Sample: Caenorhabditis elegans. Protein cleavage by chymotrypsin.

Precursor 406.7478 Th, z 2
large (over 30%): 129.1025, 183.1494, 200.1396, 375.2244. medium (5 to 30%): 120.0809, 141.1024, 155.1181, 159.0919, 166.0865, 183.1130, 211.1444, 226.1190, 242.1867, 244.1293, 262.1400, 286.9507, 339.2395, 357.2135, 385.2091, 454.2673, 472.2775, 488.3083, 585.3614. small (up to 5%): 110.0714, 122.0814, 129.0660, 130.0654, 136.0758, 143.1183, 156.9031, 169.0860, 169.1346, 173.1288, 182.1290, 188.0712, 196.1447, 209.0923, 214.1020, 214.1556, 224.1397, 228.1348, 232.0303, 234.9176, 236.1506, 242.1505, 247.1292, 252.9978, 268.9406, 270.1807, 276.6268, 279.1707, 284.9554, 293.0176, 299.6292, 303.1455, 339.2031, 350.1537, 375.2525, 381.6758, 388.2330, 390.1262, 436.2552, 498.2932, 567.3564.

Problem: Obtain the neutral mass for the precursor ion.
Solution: 811.481 Da, the result of (m/z minus 1.00728) times 2.

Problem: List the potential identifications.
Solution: NIPIKDL, 0.95

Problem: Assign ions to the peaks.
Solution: 200.1396 -> a2, 375.2244 -> y3, 585.3614 -> y5, 454.2673 -> int(PIKD), 488.3083 -> y4, 357.2135 -> y3-H2O, 339.2395 -> int(PIK), 228.1348 -> b2, 247.1292 -> y2, 567.3564 -> y5-H2O